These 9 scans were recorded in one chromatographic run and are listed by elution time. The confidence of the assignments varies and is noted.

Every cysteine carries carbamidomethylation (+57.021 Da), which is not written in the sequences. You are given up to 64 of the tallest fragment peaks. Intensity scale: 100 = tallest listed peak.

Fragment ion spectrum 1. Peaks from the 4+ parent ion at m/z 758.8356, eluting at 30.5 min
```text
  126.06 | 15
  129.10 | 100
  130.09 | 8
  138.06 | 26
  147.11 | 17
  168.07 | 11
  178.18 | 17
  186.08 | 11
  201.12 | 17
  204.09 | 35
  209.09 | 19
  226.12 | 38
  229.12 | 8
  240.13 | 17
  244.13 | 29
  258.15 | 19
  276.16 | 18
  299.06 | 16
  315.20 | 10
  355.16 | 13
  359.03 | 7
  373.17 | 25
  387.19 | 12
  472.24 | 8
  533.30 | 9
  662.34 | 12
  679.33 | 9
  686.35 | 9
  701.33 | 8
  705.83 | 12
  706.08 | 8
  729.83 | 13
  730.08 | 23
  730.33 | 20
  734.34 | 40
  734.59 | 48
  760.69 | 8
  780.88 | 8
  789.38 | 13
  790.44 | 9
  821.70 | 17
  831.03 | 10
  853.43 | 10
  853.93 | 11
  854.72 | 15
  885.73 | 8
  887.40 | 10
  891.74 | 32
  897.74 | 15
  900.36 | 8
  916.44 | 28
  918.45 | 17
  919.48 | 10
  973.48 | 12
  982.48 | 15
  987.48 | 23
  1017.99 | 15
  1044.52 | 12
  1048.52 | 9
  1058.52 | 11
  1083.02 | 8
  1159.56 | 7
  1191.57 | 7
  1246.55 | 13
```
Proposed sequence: no confident match
Measured neutral mass: 3031.313 Da

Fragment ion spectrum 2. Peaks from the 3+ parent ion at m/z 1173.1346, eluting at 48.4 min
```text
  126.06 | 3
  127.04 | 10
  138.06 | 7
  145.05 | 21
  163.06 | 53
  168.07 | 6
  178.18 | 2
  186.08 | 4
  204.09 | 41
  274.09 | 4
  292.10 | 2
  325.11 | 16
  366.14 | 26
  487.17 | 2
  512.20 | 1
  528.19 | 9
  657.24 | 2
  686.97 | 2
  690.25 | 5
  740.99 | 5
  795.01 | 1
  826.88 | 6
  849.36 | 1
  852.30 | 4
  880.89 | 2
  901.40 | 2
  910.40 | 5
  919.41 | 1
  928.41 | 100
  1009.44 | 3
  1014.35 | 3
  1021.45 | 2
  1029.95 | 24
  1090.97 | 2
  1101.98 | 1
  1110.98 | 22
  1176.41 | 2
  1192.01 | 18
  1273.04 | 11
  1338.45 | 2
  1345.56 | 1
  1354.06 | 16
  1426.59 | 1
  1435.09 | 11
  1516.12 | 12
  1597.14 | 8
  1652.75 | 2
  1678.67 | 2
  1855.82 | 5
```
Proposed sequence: unknown
Measured neutral mass: 3516.382 Da

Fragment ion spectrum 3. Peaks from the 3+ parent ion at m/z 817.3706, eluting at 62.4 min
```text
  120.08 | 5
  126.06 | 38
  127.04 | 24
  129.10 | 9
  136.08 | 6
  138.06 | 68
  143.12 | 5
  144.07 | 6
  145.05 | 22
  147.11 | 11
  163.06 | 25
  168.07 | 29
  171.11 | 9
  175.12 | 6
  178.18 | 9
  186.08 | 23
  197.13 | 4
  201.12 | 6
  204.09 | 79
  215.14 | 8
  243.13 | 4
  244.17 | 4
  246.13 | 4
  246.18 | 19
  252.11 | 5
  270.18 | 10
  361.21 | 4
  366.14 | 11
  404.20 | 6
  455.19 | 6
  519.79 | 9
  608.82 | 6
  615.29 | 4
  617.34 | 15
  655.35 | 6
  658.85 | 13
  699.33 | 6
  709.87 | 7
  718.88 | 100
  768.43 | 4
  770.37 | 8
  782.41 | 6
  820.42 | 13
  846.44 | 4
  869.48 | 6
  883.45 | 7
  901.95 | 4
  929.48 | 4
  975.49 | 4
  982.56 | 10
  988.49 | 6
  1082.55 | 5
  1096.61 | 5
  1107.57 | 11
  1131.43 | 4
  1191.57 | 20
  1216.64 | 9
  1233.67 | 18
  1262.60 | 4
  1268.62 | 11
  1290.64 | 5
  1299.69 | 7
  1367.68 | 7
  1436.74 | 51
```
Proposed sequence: HN[Glycan:HexNAc2Hex5]LTIFFDVK
Match probability: 0.90
Explained intensity: 60%
Bond coverage: 8 of 9
Measured neutral mass: 2449.090 Da
Order not fixed by the main ion series: none
Annotated peaks: [(147.11, "y1"), (246.18, "y2"), (361.21, "y3"), (655.35, "y5"), (768.43, "y6"), (869.48, "y7"), (982.56, "y8"), (1096.61, "y9"), (252.11, "b2"), (988.49, "b8"), (129.10, "y1-H2O"), (246.13, "y4-NH3++"), (138.06, "ox HexNAc fragment"), (144.07, "ox HexNAc fragment"), (168.07, "ox HexNAc-2H2O"), (186.08, "ox HexNAc-H2O"), (204.09, "ox HexNAc"), (366.14, "ox HexHexNAc"), (617.34, "Y0++"), (718.88, "Y1++"), (820.42, "Y2++"), (1233.67, "Y0"), (1436.74, "Y1"), (197.13, "internal LT-H2O"), (215.14, "internal LT"), (120.08, "Imm-F")]

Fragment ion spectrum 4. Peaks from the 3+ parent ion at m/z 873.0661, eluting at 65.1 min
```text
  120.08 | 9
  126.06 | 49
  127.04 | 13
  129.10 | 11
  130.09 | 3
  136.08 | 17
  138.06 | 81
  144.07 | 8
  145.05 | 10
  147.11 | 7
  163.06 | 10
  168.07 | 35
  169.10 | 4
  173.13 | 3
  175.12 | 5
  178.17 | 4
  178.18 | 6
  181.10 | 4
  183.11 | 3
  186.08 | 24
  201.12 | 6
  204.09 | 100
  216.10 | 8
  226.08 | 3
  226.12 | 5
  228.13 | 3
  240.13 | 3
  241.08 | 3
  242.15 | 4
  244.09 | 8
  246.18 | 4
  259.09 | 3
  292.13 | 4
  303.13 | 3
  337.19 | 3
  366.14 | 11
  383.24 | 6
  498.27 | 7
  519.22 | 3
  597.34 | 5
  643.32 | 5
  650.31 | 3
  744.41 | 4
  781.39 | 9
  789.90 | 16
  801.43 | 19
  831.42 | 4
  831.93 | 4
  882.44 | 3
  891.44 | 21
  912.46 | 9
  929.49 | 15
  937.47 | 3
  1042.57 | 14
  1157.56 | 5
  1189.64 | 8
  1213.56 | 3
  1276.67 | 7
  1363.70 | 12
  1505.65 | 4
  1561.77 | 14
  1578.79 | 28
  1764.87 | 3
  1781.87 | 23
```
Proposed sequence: TNSSFIQGFVDHVK, glycosylated (about 1038 Da of glycan, composition uncertain)
Match probability: 0.90
Measured neutral mass: 2616.176 Da
Annotated peaks: [(147.11, "y1"), (246.18, "y2"), (383.24, "y3"), (498.27, "y4"), (597.34, "y5"), (744.41, "y6"), (801.43, "y7"), (929.49, "y8"), (1042.57, "y9"), (1189.64, "y10"), (1276.67, "y11"), (1363.70, "y12"), (216.10, "b2"), (303.13, "b3"), (650.31, "b6"), (129.10, "y1-H2O"), (130.09, "y1-NH3"), (912.46, "y8-NH3"), (519.22, "b5-H2O"), (138.06, "ox HexNAc fragment"), (144.07, "ox HexNAc fragment"), (168.07, "ox HexNAc-2H2O"), (186.08, "ox HexNAc-H2O"), (204.09, "ox HexNAc"), (366.14, "ox HexHexNAc"), (643.32, "Y1+Fuc+++"), (789.90, "Y0++"), (891.44, "Y1++"), (1578.79, "Y0"), (1781.87, "Y1"), (242.15, "internal IQ"), (120.08, "Imm-F")]

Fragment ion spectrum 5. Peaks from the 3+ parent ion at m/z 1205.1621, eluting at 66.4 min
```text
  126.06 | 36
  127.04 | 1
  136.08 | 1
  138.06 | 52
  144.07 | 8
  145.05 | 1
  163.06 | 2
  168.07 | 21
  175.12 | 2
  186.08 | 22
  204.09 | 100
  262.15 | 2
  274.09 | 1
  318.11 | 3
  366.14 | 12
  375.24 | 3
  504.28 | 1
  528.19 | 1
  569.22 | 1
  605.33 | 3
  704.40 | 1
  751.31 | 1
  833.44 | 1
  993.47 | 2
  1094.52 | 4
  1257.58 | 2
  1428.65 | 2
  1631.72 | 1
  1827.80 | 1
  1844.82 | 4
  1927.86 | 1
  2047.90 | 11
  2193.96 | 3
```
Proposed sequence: DAMVGN[Glycan:HexNAc4Hex5Fuc1]YTCEVTELSR
Match probability: 0.90
Explained intensity: 85%
Bond coverage: 12 of 15
Measured neutral mass: 3612.464 Da
Order not fixed by the main ion series: D1-M3, G5-N6
Annotated peaks: [(175.12, "y1"), (262.15, "y2"), (375.24, "y3"), (504.28, "y4"), (605.33, "y5"), (704.40, "y6"), (833.44, "y7"), (993.47, "y8"), (1094.52, "y9"), (1257.58, "y10"), (1428.65, "y12"), (318.11, "b3"), (751.31, "b7"), (138.06, "ox HexNAc fragment"), (144.07, "ox HexNAc fragment"), (168.07, "ox HexNAc-2H2O"), (186.08, "ox HexNAc-H2O"), (204.09, "ox HexNAc"), (366.14, "ox HexHexNAc"), (528.19, "ox Hex2HexNAc"), (1844.82, "Y0"), (2047.90, "Y1"), (2193.96, "Y1+Fuc"), (136.08, "Imm-Y")]

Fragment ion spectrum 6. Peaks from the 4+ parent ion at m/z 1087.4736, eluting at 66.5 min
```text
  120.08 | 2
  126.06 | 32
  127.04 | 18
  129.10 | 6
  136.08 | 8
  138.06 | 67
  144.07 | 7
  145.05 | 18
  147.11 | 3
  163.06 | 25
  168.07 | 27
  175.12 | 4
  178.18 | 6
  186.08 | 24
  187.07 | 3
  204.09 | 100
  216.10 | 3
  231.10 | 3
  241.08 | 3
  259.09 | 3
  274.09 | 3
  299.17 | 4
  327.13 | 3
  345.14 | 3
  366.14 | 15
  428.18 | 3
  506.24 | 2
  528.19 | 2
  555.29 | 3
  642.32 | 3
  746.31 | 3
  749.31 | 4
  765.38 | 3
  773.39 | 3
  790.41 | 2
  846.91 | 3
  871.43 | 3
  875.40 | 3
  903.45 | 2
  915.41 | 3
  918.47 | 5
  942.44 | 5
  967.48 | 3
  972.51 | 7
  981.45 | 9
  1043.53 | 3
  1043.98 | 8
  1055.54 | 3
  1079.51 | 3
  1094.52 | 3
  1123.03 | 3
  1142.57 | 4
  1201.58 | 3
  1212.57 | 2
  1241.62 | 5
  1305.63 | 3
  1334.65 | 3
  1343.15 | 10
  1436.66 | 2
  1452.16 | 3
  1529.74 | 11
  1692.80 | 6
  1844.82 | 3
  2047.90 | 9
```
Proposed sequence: ANYSLQIYPDESHYFHSVALK plus an N-glycan near 1865 Da; its composition is open
Match probability: 0.90
Measured neutral mass: 4345.865 Da
Annotated peaks: [(147.11, "y1"), (1529.74, "y13"), (765.38, "y13++"), (1692.80, "y14"), (846.91, "y14++"), (903.45, "y15++"), (967.48, "y16++"), (790.41, "b7"), (129.10, "y1-H2O"), (773.39, "b7-NH3"), (138.06, "ox HexNAc fragment"), (144.07, "ox HexNAc fragment"), (168.07, "ox HexNAc-2H2O"), (186.08, "ox HexNAc-H2O"), (204.09, "ox HexNAc"), (366.14, "ox HexHexNAc"), (528.19, "ox Hex2HexNAc"), (1241.62, "Y0++"), (1343.15, "Y1++"), (120.08, "Imm-F"), (136.08, "Imm-Y")]

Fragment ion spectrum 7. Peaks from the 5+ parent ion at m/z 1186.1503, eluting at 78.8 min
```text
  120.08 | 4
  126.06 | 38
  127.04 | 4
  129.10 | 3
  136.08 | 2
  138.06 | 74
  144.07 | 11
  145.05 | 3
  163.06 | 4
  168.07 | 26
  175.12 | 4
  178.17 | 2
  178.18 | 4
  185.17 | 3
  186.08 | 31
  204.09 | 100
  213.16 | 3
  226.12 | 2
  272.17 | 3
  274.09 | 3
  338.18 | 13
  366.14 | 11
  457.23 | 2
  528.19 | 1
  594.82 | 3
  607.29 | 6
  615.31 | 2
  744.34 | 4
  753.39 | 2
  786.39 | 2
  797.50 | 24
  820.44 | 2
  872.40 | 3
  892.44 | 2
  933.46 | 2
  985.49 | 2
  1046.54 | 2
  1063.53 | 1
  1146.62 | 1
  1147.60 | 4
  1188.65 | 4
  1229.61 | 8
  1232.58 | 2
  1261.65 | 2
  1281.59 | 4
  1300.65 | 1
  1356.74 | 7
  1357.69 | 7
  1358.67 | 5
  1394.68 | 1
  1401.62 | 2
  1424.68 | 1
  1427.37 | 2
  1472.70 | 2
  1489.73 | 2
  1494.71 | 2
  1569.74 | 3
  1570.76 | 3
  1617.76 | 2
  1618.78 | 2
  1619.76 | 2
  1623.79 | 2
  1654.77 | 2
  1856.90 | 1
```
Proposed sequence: no confident match
Measured neutral mass: 5925.715 Da

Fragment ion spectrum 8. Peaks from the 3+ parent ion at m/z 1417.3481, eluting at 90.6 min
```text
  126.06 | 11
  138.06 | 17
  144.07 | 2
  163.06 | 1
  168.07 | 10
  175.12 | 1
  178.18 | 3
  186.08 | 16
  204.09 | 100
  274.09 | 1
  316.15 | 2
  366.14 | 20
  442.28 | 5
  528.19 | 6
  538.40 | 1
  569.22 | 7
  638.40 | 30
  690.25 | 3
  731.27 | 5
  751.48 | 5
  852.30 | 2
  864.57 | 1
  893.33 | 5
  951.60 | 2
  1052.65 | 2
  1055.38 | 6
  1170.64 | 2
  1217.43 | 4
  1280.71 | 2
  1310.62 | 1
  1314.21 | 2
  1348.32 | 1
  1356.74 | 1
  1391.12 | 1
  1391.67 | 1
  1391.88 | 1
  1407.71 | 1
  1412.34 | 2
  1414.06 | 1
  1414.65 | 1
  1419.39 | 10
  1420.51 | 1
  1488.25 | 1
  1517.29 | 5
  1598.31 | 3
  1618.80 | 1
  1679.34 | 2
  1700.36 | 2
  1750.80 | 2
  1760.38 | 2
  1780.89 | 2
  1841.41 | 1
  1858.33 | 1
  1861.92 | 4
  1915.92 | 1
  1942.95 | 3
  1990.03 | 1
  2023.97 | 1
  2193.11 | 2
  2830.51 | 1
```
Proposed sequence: SVSVAAGDSTVLNCTLTSLLPVGPIR plus an N-glycan near 1623 Da; its composition is open
Match probability: 0.90
Measured neutral mass: 4249.022 Da
Annotated peaks: [(175.12, "y1"), (442.28, "y4"), (638.40, "y6"), (751.48, "y7"), (864.57, "y8"), (951.60, "y9"), (1052.65, "y10"), (1990.03, "b20"), (138.06, "ox HexNAc fragment"), (144.07, "ox HexNAc fragment"), (168.07, "ox HexNAc-2H2O"), (186.08, "ox HexNAc-H2O"), (204.09, "ox HexNAc"), (366.14, "ox HexHexNAc"), (528.19, "ox Hex2HexNAc"), (1314.21, "Y0++"), (1517.29, "Y2++"), (1598.31, "Y3++"), (1679.34, "Y4++"), (1760.38, "Y5++"), (2830.51, "Y1")]

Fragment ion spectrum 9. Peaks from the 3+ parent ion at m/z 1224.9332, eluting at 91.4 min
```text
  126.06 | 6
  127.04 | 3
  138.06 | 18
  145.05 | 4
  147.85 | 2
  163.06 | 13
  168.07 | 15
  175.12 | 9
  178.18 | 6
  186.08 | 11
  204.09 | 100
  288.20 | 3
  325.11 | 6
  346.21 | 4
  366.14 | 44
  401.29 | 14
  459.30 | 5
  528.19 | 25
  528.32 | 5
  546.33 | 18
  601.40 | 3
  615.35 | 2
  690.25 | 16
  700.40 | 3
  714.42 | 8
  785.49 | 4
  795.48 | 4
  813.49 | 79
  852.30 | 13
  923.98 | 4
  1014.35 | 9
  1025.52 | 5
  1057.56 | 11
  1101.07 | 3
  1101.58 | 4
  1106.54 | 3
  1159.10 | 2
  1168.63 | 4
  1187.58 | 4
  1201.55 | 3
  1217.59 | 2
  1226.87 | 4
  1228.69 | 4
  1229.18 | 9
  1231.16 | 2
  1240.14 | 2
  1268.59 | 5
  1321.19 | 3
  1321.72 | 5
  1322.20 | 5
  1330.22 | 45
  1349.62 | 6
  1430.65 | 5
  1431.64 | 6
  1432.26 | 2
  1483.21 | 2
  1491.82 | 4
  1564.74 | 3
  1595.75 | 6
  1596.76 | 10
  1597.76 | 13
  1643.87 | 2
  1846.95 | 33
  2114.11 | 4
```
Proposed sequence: VVFLSPAVPEEPEAYN[Glycan:HexNAc2Hex5]LTVLIR
Match probability: 0.90
Explained intensity: 64%
Bond coverage: 10 of 21
Measured neutral mass: 3671.778 Da
Order not fixed by the main ion series: V1-F3, P6-A7, P9-E11, P12-L17, T18-V19
Annotated peaks: [(175.12, "y1"), (288.20, "y2"), (401.29, "y3"), (601.40, "y5"), (1643.87, "y14"), (346.21, "b3"), (459.30, "b4"), (546.33, "b5"), (714.42, "b7"), (813.49, "b8"), (1168.63, "b11"), (528.32, "b5-H2O"), (795.48, "b8-H2O"), (785.49, "a8"), (138.06, "ox HexNAc fragment"), (168.07, "ox HexNAc-2H2O"), (186.08, "ox HexNAc-H2O"), (204.09, "ox HexNAc"), (366.14, "ox HexHexNAc"), (528.19, "ox Hex2HexNAc"), (1228.69, "Y0++"), (1330.22, "Y1++"), (1229.18, "Y0++ iso1")]

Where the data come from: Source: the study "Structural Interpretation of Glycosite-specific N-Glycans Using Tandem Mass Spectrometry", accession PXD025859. Experimental condition: organism: Mus musculus; material: brain; treatment: untreated; extract: MAX glycopeptide enrichment. The digestion used trypsin. MS2 spectra: HCD, acquired on Orbitrap Fusion Lumos.